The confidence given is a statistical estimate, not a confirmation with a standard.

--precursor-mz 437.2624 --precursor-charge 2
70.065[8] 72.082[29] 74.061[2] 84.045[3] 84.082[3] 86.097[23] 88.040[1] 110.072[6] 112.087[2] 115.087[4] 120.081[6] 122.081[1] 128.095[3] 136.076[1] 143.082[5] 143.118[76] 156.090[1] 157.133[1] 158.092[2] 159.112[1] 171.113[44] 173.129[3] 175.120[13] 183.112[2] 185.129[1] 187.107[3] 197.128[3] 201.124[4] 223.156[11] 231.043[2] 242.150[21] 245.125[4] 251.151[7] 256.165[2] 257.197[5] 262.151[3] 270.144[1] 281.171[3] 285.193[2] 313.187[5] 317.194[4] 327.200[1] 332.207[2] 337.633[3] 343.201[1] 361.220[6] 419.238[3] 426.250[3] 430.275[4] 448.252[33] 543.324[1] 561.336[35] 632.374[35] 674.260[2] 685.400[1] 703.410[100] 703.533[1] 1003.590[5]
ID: AVAALSVSR [99%]
Modifications: none
Chemical formula: C37H68N12O12
Theoretical neutral mass: 872.5080 Da
Precursor error: +2.6 ppm
Explained intensity: 83%
Protein match: NADH dehydrogenase [ubiquinone] iron-sulfur protein 4, mitochondrial (NDUFS4, O43181)
Neutral mass: 872.510 Da
Order not shown by the fragments: A1-V2
Peak identities: {"72.082": "immonium V", "86.097": "immonium L/I", "112.087": "immonium R-NH3", "115.087": "int. AA-CO", "143.082": "int. AA", "143.118": "a2", "157.133": "int. AL-CO", "158.092": "y1-NH3", "159.112": "int. SV-CO", "171.113": "b2", "173.129": "int. LS-CO", "175.120": "y1", "183.112": "int. LS-H2O", "185.129": "int. AL", "187.107": "int. SV", "201.124": "int. LS", "242.150": "b3", "245.125": "y2-NH3", "256.165": "int. AAL", "262.151": "y2", "281.171": "y5²⁺", "285.193": "a4", "313.187": "b4", "343.201": "y7-H2O²⁺", "361.220": "y3", "448.252": "y4", "543.324": "y5-H2O", "561.336": "y5", "632.374": "y6", "685.400": "y7-H2O", "703.410": "y7"}

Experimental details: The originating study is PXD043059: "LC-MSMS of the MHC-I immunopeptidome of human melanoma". The material is from Homo sapiens. Sample details: extract: MHC class I immunoprecipitated peptides. These peptides were analyzed without prior protease digestion. Instrument = orbitrap.